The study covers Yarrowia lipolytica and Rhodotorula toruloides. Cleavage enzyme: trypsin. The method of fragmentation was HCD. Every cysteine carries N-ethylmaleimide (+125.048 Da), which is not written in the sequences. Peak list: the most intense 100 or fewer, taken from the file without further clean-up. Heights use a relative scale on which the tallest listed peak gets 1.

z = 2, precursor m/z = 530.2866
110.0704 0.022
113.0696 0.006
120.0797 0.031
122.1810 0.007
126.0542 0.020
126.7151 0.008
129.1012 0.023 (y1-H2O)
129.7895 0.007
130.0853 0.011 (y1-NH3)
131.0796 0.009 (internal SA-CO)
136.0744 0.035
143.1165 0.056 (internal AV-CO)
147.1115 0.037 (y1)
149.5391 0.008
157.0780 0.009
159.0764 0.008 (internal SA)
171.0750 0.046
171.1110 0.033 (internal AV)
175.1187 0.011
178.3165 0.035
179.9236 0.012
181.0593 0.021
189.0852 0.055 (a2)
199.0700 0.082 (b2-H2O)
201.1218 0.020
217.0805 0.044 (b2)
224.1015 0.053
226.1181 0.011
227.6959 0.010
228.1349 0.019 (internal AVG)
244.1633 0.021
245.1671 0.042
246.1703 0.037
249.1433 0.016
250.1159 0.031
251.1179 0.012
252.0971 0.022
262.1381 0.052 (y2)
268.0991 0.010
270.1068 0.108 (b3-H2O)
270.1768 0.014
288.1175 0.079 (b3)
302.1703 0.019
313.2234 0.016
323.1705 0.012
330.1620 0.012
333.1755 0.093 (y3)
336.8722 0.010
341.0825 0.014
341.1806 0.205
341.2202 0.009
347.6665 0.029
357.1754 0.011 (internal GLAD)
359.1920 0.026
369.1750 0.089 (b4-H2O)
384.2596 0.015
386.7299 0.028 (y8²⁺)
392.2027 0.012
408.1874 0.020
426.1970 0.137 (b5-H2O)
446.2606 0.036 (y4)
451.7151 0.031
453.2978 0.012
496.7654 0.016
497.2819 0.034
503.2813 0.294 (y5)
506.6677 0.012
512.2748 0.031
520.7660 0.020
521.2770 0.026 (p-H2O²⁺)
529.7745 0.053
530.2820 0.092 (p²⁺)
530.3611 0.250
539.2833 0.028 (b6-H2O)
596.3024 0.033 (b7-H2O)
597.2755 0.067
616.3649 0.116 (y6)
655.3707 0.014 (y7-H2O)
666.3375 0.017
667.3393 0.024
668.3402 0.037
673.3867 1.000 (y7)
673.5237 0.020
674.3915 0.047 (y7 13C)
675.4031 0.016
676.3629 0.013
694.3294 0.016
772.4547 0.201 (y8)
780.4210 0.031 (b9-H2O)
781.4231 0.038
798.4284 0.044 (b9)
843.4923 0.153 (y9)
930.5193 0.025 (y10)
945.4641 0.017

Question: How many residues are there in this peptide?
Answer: It contains 11 residues.

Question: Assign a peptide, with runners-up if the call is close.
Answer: ESAVGLGLADK (near certain)